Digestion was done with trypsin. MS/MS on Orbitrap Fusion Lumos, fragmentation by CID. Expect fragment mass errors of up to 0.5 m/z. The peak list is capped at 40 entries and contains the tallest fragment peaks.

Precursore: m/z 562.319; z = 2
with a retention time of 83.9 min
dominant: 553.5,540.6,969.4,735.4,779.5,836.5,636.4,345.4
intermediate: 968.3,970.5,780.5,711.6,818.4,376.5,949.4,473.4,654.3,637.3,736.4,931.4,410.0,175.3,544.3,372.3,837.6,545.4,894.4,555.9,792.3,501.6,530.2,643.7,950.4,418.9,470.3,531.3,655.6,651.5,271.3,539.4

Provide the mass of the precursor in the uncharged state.
Mass (neutral) 1122.623 Da, computed as (m/z − 1.00728) × 2.

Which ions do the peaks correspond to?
{"y1": 175.3, "y7": 779.5, "b1": 345.4, "b4": 636.4, "b6": 836.5, "b7": 949.4, "y4-H2O": 470.3, "b6-H2O": 818.4, "precursor-H2O++": 553.5, "b4 M+1": 637.3, "y7 M+1": 780.5, "b6 M+1": 837.6, "b7 M+1": 950.4}

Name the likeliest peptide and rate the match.
(tmt)-DGSFTVLR
Estimated probability: 90%
Other contenders: (tmt)-DGSFVTLR (confidence 5%)
The peaks leave doubt about the order of one residue pair.

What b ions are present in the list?
b1, b4, b6 and b7.